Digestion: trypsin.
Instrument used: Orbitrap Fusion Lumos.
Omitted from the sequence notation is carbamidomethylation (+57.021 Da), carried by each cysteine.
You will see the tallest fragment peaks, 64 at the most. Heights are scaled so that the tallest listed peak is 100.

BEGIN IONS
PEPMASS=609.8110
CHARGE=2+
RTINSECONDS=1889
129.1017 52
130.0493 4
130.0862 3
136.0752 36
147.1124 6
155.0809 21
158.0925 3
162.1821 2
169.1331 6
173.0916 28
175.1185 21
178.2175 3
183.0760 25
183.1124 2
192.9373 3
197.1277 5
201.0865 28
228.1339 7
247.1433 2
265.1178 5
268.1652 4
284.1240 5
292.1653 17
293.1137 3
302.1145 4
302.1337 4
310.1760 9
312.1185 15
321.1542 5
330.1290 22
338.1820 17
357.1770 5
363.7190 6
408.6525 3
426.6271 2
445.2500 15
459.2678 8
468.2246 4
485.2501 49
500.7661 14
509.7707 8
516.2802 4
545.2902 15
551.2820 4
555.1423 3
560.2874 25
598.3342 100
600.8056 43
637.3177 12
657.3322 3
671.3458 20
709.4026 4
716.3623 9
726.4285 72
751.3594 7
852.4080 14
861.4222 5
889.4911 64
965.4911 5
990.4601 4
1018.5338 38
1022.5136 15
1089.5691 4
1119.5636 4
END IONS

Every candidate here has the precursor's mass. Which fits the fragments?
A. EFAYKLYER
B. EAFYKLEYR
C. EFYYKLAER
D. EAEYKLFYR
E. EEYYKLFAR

Candidate D. Matches (b and y ions) = 3 for A, 7 for B, 3 for C, 14 for D and 3 for E.

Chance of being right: 0.99
Identified fragments: 598.33 -> y(4), 726.43 -> y(5), 889.49 -> y(6), 485.25 -> y(3), 600.81 -> parent-H2O++, 1018.53 -> y(7), 136.08 -> imm Y, 173.09 -> a(2), 201.09 -> b(2), 183.08 -> b(2)-H2O, 330.13 -> b(3), 175.12 -> y(1), 338.18 -> y(2), 292.17 -> YK internal, 312.12 -> b(3)-H2O, 445.25 -> y(6)++, 545.29 -> y(8)++, 500.77 -> y(7)-H2O++, 716.36 -> b(6)-H2O, 509.77 -> y(7)++, 363.72 -> y(5)++, 321.15 -> y(2)-NH3, 265.12 -> EY-CO internal, 1089.57 -> y(8), 468.22 -> y(3)-NH3, 709.40 -> y(5)-NH3, 302.13 -> a(3), 293.11 -> EY internal, 158.09 -> y(1)-NH3